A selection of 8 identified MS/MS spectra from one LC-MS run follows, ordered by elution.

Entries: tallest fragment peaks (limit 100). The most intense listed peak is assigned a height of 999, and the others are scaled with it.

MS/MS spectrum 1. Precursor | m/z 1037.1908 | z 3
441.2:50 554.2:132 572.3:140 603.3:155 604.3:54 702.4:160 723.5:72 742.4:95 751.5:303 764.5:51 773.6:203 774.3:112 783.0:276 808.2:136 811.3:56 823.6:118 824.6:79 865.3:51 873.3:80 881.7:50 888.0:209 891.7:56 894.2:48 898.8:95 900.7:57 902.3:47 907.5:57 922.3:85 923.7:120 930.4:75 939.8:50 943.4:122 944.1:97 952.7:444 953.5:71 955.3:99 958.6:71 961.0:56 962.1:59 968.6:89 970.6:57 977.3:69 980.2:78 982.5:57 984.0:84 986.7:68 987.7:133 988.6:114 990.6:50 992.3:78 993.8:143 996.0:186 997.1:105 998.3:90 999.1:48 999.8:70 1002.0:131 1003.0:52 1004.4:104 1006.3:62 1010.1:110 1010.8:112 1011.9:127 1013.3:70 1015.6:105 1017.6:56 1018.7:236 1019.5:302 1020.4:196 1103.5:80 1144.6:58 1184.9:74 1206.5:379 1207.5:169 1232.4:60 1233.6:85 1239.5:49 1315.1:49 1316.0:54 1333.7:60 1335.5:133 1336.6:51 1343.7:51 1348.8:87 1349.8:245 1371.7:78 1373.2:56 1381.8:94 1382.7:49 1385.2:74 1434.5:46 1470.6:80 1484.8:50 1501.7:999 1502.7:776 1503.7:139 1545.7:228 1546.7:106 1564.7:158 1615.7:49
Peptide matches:
#1 KGPGTTAEPEAPVIDTPIEPADTVFDISGGK - probable, 90%
Calculated mass: 3108.5503 Da
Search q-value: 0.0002
Order not fixed by the main ion series: K1-T5, T6-E8, P9-E10, A11-P12, V13-I14, D15-T16, P17-I18, P20-T23, V24-I27, S28-K31
Peaks accounted for:
441.2,b5
742.4,b8
773.6,y15^2
783.0,b16^2
888.0,b18^2
943.4,b19-18^2
952.7,b19^2
968.6,b10
987.7,y19^2
1144.6,b23^2
1206.5,y12
1207.5,y12+i
1335.5,y13
1336.6,y13+i
1348.8,b14
1381.8,b27^2
1545.7,y15
1546.7,y15+i
1564.7,b16

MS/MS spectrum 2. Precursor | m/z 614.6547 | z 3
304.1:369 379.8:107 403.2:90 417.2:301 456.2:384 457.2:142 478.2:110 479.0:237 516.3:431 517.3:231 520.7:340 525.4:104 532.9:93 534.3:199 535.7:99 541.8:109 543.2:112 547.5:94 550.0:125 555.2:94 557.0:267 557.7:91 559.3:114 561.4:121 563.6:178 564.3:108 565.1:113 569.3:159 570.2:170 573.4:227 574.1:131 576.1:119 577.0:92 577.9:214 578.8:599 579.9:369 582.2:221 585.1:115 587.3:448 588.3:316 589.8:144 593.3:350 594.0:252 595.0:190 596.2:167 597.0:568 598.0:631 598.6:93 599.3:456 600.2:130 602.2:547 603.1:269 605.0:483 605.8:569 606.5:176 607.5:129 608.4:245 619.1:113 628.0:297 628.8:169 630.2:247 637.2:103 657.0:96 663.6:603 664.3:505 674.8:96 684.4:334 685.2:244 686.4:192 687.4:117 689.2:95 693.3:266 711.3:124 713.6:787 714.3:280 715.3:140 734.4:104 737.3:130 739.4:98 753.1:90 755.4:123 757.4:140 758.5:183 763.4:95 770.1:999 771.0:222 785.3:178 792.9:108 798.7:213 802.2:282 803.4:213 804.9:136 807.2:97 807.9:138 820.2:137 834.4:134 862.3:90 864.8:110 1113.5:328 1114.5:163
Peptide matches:
#1 VEDESELPSVAVAVLER - probable, 90%
Calculated mass: 1840.9418 Da
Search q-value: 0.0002
Order not fixed by the main ion series: V1-E6, P8-V10
Peaks accounted for:
304.1,y2
417.2,y3
516.3,y4
520.7,y10^2
569.3,y5-18
578.8,b11^2
587.3,y5
663.6,b13^2
686.4,y6
689.2,b6
713.6,b14^2
739.4,y7-18
757.4,y7
770.1,b15^2
802.2,b7
834.4,b16^2

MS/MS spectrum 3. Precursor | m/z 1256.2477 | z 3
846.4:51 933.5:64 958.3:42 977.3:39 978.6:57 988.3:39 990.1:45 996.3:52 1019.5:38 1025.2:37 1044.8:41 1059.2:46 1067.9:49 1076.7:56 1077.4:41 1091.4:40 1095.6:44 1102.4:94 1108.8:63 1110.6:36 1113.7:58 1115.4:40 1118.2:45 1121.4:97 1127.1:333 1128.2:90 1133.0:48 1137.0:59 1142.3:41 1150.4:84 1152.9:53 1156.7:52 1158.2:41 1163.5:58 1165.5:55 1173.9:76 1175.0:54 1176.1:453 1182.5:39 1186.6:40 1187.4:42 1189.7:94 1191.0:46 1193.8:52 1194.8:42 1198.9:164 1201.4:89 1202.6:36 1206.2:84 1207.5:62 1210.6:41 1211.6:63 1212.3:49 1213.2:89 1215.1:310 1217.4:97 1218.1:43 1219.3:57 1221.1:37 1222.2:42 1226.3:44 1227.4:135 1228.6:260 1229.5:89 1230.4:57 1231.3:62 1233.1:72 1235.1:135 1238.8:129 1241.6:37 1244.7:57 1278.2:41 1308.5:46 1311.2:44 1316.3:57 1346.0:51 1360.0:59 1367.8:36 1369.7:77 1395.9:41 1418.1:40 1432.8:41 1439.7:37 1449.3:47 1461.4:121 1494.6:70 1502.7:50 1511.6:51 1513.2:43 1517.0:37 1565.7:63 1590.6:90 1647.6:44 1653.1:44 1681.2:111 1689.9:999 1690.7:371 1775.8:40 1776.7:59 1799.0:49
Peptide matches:
#1 GIAFPTC[Carbamidomethyl]VSVNNTVC[Carbamidomethyl]HFSPLATDDSVLEENDMVK - secure, 99%
Calculated mass: 3765.7324 Da
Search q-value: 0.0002
Order not fixed by the main ion series: G1-A3, P5-T6, C7-V8, V10-S18, P19-L20, T22-S25, V26-K34
Peaks accounted for:
933.5,b9
1076.7,y9
1127.1,y30^3
1176.1,y31^3
1461.4,y26^2
1494.6,y13
1565.7,y14
1590.6,y28^2
1681.2,y30-17^2 or y30-18^2
1689.9,y30^2
1775.8,y16

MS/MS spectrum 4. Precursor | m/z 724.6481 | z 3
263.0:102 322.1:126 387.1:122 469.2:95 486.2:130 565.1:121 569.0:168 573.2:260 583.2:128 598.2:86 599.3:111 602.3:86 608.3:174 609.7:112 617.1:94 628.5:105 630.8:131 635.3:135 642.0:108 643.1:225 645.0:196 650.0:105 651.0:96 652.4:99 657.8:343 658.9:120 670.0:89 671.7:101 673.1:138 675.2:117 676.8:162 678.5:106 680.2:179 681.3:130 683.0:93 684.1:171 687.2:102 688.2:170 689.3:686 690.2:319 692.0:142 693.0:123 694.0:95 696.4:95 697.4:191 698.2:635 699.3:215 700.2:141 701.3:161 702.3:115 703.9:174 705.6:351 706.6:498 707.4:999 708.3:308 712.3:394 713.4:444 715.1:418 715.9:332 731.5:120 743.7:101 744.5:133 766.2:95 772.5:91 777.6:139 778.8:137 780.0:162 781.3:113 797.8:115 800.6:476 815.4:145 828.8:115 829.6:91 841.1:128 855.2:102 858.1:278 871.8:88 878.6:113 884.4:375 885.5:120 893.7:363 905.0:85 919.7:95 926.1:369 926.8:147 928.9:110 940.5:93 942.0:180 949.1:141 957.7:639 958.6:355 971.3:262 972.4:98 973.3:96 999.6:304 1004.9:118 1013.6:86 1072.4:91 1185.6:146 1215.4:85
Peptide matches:
#1 AWEADPTSVDESWDNFFR - secure, 99%
Calculated mass: 2170.9232 Da
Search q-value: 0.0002
Order not fixed by the main ion series: A1-W2, P6-T7
Peaks accounted for:
322.1,y2
387.1,b3
469.2,y3
573.2,b5
583.2,y4
608.3,y9^2
645.0,b12^2
657.8,y10^2
698.2,y5
699.3,y5+i
701.3,y11^2
800.6,y13^2
858.1,y14^2
884.4,y6
885.5,y6+i
893.7,y15^2
926.1,b16^2
957.7,y16^2
971.3,y7
972.4,y7+i
999.6,b17^2
1072.4,b10
1215.4,y9

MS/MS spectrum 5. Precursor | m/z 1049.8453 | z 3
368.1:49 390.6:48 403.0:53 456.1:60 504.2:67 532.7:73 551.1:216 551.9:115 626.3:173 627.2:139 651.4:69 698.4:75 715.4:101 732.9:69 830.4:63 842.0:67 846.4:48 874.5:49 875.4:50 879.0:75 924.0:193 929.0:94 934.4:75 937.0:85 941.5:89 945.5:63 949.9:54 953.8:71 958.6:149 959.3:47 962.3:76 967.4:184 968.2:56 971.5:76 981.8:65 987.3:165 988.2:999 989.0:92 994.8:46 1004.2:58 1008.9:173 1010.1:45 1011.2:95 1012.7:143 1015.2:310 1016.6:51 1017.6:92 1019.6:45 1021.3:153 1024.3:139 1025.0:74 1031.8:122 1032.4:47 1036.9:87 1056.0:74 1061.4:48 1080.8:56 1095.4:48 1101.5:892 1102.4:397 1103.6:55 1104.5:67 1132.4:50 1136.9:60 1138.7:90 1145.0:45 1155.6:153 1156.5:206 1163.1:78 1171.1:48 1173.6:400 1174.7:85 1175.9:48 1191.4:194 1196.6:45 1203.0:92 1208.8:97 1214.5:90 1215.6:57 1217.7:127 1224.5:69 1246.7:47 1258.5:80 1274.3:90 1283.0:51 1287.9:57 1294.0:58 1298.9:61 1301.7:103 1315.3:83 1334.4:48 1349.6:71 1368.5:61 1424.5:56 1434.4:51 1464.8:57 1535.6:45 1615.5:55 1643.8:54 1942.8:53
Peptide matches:
#1 VNSLTSIDTEIPYSYYSLPFC[Carbamidomethyl]APPEGVK - probable, 90%
Calculated mass: 3146.5158 Da
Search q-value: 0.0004
Order not fixed by the main ion series: V1-I7, T9-I11, P12-Y15, P19-A22, P23-K28
Peaks accounted for:
626.3,y6
651.4,y12^2
698.4,b7-17
715.4,b7
732.9,y13^2
830.4,b8
924.0,b16^2
958.6,b17-18^2
967.4,b17^2
988.2,y17^2
1015.2,b18-18^2
1024.3,b18^2
1101.5,y10
1102.4,y10+i
1155.6,b11-18
1156.5,b11-17
1173.6,b11
1174.7,b11+i
1196.6,y11-18
1214.5,y11
1215.6,y11+i
1301.7,y12
1349.6,b24-18^2
1464.8,y13

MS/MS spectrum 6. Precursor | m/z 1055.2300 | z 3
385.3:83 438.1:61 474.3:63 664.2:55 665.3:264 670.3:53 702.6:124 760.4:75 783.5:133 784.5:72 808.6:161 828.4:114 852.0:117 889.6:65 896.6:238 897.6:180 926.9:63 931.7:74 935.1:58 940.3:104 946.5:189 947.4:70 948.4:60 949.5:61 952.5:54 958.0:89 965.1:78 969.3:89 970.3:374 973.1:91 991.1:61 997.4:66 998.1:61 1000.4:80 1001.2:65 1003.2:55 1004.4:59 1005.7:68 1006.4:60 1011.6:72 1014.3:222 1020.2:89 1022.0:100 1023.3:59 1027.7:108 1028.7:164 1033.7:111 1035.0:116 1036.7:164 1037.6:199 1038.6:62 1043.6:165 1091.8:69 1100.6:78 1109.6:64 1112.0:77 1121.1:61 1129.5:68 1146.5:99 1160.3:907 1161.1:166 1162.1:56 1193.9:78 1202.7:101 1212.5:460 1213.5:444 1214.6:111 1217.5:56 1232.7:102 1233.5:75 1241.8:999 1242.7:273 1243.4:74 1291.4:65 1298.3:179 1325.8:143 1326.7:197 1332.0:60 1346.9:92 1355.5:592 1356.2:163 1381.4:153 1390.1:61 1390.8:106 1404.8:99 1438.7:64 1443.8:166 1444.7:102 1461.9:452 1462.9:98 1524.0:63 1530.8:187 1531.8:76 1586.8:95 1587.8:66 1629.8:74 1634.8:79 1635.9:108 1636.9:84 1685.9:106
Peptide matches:
#1 QLNVNIYPDNLHLVSPLSSLGEFEVPLR - secure, 99%
Calculated mass: 3162.6713 Da
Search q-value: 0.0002
Order not fixed by the main ion series: Q1-L2, P8-L13, P16-S18, S19-L20, F23-V25, L27-R28
Peaks accounted for:
385.3,y3
665.3,b6-17 or y18^3
760.4,y6
808.6,b14-18^2
828.4,b7-17 or y22^3
852.0,b15-18^2
889.6,y7
946.5,y8
947.4,y8+i
1109.6,b20^2
1146.5,y10
1160.3,y21^2
1202.7,b22^2
1232.7,y22-18^2
1241.8,y22^2
1298.3,y23^2
1355.5,y24^2
1381.4,b25-18^2
1404.8,y25^2
1438.7,b26^2
1443.8,y13
1444.7,y13+i
1461.9,y26^2
1530.8,y14
1531.8,y14+i
1629.8,y15

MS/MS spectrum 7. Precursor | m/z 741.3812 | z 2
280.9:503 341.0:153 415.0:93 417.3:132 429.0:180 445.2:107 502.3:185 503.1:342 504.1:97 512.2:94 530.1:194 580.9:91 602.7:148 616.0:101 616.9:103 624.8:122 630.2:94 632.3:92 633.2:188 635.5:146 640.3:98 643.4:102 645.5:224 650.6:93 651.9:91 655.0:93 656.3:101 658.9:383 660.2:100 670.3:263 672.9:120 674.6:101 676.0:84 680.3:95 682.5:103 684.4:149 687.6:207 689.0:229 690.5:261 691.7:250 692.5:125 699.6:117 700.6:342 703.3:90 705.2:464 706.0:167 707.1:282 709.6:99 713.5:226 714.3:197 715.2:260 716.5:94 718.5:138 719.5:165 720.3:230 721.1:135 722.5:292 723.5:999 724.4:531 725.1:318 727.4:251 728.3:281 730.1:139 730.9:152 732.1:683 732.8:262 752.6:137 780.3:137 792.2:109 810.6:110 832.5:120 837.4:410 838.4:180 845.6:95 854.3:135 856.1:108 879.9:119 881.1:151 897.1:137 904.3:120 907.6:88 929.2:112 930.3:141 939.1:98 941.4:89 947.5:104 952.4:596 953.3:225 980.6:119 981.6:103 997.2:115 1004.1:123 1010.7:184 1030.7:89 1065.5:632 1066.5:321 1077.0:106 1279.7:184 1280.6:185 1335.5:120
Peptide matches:
#1 TTDVLDGFMELLK - secure, 99%
Calculated mass: 1480.7483 Da
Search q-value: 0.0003
Order not fixed by the main ion series: D3-V4, E10-L12
Peaks accounted for:
417.3,b4
502.3,y4
512.2,b5-18
530.1,b5
633.2,y5
732.1,precursor-18^2
780.3,y6
837.4,y7
838.4,y7+i
952.4,y8
953.3,y8+i
1065.5,y9
1066.5,y9+i
1279.7,y11
1280.6,y11+i
1335.5,b12

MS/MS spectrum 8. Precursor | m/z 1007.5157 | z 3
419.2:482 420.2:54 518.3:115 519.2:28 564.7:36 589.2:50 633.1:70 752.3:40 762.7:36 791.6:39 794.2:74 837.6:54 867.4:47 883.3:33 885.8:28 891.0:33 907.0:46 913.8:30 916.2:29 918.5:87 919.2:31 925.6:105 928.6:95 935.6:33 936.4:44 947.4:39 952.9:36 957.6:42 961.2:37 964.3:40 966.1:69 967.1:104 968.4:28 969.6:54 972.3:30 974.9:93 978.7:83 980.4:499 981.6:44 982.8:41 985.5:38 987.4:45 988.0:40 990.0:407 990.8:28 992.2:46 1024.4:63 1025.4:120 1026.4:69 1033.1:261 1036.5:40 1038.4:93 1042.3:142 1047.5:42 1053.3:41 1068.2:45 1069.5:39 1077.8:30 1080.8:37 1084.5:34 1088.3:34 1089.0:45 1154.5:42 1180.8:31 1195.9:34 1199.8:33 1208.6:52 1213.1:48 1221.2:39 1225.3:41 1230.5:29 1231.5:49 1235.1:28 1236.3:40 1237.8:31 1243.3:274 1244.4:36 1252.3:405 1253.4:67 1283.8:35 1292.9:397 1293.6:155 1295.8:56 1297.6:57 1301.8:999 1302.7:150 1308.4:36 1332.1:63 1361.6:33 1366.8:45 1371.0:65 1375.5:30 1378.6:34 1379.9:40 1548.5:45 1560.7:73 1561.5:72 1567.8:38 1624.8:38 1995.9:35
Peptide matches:
#1 SLLVWDLTNPVQSLGDGTVGTDYAVPFR - probable, 90%
Calculated mass: 3019.5291 Da
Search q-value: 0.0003
Order not fixed by the main ion series: S1-T8, P10-Q12, L14-V19, P26-R28
Peaks accounted for:
419.2,y3
420.2,y3+i
518.3,y4
519.2,y4+i
589.2,y5
752.3,y6
867.4,y7
928.6,b8
968.4,y8
990.0,y19^2
1025.4,y9
1026.4,y9+i
1038.4,y20-18^2 or y20-17^2
1042.3,b9
1243.3,b24-18^2
1252.3,b24^2
1292.9,b25-18^2
1301.8,b25^2
1366.8,b12
1567.8,y15
1995.9,b19

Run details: Digested with trypsin. Precursor fragmentation: CID. The fragment scans are low resolution (about ±0.5 m/z).